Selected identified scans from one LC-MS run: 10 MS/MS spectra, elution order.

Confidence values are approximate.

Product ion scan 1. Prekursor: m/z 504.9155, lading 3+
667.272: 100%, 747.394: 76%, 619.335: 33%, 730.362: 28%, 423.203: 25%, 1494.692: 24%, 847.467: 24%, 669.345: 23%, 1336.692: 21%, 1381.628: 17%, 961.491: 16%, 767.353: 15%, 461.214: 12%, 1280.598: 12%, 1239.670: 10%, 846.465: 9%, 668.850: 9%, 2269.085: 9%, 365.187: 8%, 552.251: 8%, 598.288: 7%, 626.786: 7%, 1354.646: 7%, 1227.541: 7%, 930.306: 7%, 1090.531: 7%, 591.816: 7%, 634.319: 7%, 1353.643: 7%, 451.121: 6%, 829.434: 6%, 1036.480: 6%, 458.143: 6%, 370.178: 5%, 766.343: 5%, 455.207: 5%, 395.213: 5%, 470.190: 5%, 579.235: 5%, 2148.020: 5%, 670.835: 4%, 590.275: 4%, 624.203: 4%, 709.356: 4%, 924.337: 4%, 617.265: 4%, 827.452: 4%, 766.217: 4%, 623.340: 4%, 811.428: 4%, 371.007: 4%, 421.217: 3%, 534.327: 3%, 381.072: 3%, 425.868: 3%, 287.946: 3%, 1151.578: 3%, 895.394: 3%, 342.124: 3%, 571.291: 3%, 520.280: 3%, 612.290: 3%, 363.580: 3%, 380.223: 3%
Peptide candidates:
  REHEDVQERTTL (confidence 99%)
Explained intensity: 53%
Identified fragments:
y5 619.335
y6 747.394
y7 846.465
y8 961.491
y9 1090.531
b3 423.203
b4 552.251
b5 667.272
b6 766.343
b9++ 590.275
b10 1280.598
b11 1381.628
y6-NH3 730.362
y7-NH3 829.434
a3 395.213
a11 1353.643
a11 isotope 1354.646

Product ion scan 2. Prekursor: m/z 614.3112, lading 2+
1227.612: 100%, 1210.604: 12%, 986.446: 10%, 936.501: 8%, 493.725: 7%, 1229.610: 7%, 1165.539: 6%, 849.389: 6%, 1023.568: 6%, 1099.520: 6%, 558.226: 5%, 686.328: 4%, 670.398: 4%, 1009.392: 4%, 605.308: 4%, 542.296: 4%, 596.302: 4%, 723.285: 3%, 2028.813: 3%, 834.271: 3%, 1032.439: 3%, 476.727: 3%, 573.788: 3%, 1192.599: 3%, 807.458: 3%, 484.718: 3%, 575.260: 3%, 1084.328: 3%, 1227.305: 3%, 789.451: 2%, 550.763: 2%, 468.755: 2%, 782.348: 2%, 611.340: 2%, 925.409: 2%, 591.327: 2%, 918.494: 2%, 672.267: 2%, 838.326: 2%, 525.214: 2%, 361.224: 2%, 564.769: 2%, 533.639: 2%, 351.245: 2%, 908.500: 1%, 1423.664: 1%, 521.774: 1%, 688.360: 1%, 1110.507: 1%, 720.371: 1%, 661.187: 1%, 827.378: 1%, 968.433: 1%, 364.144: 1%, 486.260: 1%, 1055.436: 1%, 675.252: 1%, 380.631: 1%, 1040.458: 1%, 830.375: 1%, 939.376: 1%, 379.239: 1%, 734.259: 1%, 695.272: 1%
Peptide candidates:
  KLHYKHESW (confidence 99%)
Explained intensity: 62%
Identified fragments:
y4 558.226
y5 686.328
y6 849.389
y7 986.446
y7++ 493.725
y8 1099.520
b3 379.239
b4 542.296
b5 670.398
b6 807.458
b7 936.501
b7++ 468.755
y7-H2O 968.433
y7-H2O++ 484.718
b6-H2O 789.451
b7-H2O 918.494
a3 351.245
a7 908.500
prec-H2O++ 605.308
prec 1227.612

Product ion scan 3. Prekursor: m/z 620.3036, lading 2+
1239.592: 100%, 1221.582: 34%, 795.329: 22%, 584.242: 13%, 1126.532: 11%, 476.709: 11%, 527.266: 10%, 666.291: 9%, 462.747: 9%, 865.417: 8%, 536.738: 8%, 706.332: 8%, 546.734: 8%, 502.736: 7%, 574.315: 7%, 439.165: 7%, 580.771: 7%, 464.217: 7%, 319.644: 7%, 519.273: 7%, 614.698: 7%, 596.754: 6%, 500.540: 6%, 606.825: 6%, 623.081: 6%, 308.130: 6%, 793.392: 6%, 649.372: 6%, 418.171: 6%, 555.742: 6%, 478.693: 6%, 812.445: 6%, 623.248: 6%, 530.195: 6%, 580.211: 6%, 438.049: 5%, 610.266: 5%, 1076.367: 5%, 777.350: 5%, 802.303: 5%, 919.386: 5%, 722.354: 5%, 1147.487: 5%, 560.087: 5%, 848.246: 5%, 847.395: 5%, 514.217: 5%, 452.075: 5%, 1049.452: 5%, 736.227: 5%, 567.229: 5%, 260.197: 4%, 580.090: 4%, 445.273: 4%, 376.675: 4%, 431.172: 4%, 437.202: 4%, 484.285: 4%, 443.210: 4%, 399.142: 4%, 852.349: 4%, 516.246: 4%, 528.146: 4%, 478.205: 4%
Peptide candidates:
  WENHVEGQKL (confidence 99%)
Explained intensity: 36%
Identified fragments:
y2 260.197
y4 445.273
y5 574.315
y8++ 462.747
y9++ 527.266
b4 567.229
b5 666.291
b6 795.329
b7 852.349
y7-NH3 793.392
b7-NH3++ 418.171
prec 1239.592

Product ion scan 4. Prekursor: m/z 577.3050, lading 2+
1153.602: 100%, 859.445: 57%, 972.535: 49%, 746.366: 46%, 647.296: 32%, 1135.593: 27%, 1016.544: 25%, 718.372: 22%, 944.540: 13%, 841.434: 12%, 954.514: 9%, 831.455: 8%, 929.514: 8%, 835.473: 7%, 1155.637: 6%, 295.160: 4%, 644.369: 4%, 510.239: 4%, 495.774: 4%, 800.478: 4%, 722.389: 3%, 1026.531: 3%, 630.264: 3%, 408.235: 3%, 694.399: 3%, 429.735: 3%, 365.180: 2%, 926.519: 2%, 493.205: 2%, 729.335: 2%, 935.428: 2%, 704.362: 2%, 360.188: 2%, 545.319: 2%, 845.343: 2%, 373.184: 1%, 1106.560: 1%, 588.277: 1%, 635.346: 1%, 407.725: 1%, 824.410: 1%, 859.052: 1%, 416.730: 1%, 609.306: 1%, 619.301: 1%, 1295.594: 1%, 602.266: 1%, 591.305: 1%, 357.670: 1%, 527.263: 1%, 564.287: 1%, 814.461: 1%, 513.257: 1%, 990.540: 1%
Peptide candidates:
  HSERHVLLY (confidence 99%)
Explained intensity: 82%
Identified fragments:
y2 295.160
y5 644.369
y6 800.478
y7 929.514
y8 1016.544
b4 510.239
b5 647.296
b6 746.366
b7 859.445
b8 972.535
b4-NH3 493.205
b5-NH3 630.264
b6-NH3 729.335
b6-NH3++ 365.180
b7-H2O 841.434
b8-H2O 954.514
a5 619.301
a6 718.372
a7 831.455
a8 944.540
prec 1153.602
internal-SER 373.184

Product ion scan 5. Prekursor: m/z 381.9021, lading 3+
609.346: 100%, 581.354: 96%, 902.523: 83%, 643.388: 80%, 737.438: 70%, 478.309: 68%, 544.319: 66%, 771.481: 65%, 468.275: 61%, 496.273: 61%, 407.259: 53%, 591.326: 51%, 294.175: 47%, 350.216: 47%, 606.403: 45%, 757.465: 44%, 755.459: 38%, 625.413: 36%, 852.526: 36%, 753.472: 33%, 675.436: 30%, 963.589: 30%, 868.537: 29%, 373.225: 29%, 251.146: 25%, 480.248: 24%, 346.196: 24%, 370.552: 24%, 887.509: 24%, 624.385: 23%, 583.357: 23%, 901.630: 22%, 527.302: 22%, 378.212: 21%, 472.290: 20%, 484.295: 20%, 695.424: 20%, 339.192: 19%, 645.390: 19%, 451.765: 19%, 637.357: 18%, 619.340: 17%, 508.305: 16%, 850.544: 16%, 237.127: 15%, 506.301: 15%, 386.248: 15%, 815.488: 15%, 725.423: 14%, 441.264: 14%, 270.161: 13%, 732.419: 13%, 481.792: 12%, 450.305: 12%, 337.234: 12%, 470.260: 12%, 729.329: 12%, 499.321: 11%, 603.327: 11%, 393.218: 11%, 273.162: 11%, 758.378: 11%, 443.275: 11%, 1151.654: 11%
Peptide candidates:
  KLMKVHLKF (confidence 99%)
Explained intensity: 41%
Identified fragments:
y2 294.175
y3 407.259
y4 544.319
y5 643.388
y6 771.481
y6++ 386.248
y7 902.523
y7++ 451.765
y8++ 508.305
b3 373.225
b6 737.438
y4-NH3 527.302
b4-NH3 484.295
b5-NH3 583.357
internal-VHL 350.216
internal-LMKV 472.290
internal-KVHL 478.309
internal-MKVH 496.273

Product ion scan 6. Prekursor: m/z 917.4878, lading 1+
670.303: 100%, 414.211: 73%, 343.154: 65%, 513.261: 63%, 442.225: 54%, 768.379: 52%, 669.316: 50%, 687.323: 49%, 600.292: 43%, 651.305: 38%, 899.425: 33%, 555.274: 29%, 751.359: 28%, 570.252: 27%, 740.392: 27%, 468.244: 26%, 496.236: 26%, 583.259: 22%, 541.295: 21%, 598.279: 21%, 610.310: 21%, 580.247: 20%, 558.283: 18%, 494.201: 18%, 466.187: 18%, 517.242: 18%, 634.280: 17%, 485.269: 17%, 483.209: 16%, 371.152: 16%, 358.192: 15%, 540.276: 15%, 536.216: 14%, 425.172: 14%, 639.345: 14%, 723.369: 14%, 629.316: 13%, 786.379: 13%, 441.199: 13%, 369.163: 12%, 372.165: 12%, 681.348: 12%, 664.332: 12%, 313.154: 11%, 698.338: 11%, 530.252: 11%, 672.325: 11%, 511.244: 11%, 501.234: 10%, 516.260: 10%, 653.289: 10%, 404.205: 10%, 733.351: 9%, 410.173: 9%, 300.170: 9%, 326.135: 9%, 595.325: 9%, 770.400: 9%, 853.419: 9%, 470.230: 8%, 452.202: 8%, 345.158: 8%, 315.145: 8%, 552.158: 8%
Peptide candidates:
  VENVASSVL (confidence 99%)
Explained intensity: 37%
Identified fragments:
b3 343.154
b4 442.225
b5 513.261
b6 600.292
b7 687.323
b5-NH3 496.236
b7-H2O 669.316
b7-NH3 670.303
b8-H2O 768.379
a5 485.269

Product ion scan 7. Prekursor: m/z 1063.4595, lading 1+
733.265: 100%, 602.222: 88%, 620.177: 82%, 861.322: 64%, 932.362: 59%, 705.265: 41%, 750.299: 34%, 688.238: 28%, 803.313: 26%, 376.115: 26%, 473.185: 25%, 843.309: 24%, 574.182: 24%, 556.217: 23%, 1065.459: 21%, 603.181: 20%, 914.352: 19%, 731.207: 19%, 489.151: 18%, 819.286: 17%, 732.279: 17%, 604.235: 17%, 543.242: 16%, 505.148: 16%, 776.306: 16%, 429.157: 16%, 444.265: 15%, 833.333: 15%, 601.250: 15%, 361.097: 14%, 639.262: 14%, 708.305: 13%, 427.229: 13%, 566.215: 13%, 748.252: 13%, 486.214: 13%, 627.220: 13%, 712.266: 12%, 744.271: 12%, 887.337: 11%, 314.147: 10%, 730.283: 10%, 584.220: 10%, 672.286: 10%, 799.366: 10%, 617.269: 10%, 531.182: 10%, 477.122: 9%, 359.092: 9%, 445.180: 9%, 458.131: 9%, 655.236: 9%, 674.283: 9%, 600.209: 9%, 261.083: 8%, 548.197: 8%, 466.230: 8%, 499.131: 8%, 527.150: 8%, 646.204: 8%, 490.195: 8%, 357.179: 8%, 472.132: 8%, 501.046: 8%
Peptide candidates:
  MEDEDLQAL (confidence 99%)
Explained intensity: 41%
Identified fragments:
y4 444.265
b2 261.083
b3 376.115
b4 505.148
b5 620.177
b6 733.265
b7 861.322
b8 932.362
b7-H2O 843.309
b8-H2O 914.352
a6 705.265
a7 833.333
internal-DEDL 473.185
internal-EDLQ 486.214

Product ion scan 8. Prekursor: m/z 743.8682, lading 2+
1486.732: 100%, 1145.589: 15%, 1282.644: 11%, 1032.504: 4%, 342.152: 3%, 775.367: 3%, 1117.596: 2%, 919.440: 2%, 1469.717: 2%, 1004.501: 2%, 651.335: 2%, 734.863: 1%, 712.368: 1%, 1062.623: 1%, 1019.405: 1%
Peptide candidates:
  RVQEFDSGLLHW (confidence 90%)
Explained intensity: 95%
Identified fragments:
y2 342.152
y6 712.368
b6 775.367
b9 1032.504
b10 1145.589
b11 1282.644
a9 1004.501
a10 1117.596
prec-H2O++ 734.863
prec 1486.732

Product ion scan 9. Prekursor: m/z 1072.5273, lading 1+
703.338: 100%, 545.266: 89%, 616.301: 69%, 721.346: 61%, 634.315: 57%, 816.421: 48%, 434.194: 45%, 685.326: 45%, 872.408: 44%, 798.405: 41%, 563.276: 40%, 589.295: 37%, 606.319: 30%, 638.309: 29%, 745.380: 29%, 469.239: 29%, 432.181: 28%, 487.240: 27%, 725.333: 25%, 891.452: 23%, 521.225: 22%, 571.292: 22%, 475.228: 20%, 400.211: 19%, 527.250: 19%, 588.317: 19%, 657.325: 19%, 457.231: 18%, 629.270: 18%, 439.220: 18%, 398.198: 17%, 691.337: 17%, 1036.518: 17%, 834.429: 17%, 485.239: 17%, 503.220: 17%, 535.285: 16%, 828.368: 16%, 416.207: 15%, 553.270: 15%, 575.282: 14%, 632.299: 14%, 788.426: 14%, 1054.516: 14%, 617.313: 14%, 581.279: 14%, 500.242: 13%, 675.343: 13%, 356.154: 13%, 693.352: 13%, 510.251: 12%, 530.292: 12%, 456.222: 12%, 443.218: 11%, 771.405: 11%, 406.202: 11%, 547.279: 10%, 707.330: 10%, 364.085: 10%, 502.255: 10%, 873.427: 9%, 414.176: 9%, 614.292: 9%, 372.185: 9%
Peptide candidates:
  SIFSGAASLGY (confidence 99%)
Explained intensity: 47%
Identified fragments:
y4 439.220
y5 510.251
y7 638.309
y8 725.333
y9 872.408
b6 563.276
b7 634.315
b8 721.346
b9 834.429
b10 891.452
y8-H2O 707.330
b6-H2O 545.266
b7-H2O 616.301
b8-H2O 703.338
b9-H2O 816.421
a6 535.285
a7 606.319
a8 693.352
prec-H2O 1054.516
b7-H2O isotope 617.313

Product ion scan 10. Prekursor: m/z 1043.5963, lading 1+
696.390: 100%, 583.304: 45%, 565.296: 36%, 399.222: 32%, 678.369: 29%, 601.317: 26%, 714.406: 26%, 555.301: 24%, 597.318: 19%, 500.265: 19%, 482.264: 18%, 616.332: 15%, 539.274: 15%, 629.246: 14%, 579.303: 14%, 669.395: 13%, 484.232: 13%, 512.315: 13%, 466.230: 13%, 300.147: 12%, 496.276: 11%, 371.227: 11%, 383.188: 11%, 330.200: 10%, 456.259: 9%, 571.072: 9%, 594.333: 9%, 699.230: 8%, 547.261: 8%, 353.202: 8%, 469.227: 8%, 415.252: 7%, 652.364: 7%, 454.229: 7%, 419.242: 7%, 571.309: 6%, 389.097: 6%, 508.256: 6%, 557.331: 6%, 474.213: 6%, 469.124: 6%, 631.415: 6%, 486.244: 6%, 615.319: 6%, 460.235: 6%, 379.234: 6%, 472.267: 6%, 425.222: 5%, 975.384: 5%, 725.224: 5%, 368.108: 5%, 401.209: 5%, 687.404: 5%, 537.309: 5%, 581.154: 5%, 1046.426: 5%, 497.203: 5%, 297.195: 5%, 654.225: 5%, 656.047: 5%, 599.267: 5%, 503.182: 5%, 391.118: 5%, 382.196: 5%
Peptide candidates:
  GEIVTTIPTI (confidence 99%)
Explained intensity: 40%
Identified fragments:
y3 330.200
b3 300.147
b4 399.222
b5 500.265
b6 601.317
b7 714.406
b5-H2O 482.264
b6-H2O 583.304
b7-H2O 696.390
a4 371.227
a5 472.267
internal-IVTT 415.252

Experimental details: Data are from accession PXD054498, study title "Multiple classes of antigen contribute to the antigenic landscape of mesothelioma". The sample originates from Homo sapiens. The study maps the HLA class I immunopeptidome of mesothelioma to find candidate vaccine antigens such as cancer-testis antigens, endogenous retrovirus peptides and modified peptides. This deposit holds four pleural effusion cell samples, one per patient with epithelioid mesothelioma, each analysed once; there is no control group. Digestion enzyme: none used. Instrument used: Bruker Daltonics timsTOF series.